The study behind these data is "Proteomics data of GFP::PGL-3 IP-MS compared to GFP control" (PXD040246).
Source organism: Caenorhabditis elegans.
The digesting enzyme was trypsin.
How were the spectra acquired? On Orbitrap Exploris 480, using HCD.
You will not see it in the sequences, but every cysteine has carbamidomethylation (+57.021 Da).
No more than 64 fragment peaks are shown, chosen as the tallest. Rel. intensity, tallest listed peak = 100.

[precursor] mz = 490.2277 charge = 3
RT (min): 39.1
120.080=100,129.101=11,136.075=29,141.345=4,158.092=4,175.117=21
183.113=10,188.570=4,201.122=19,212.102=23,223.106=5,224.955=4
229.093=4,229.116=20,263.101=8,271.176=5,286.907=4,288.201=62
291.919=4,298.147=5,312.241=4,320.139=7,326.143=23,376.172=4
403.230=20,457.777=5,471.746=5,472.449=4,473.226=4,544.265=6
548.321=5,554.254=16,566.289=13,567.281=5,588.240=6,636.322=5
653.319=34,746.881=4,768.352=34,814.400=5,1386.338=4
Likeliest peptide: LDPNNFDSYDIR
Confidence: near certain
Lower-ranked matches: n/a
Modifications: none
Elemental formula: C64H93N17O23
Mass error: -1.2 ppm
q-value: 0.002
Protein: Dual specificity mitogen-activated protein kinase kinase mek-1 (mek-1, Q21307)
Species: Caenorhabditis elegans
Order not shown by the fragments: L1-D2, P3-N5
Fragment matches: imm F 120.080; imm Y 136.075; y1-NH3 158.092; y1 175.117; a2 201.122; int PN 212.102; int NN 229.093; b2 229.116; int FD 263.101; y2-NH3 271.176; y2 288.201; int PNN 326.143; y3 403.230; b5 554.254; y4 566.289; int PNNFD 588.240; y5 653.319; y6 768.352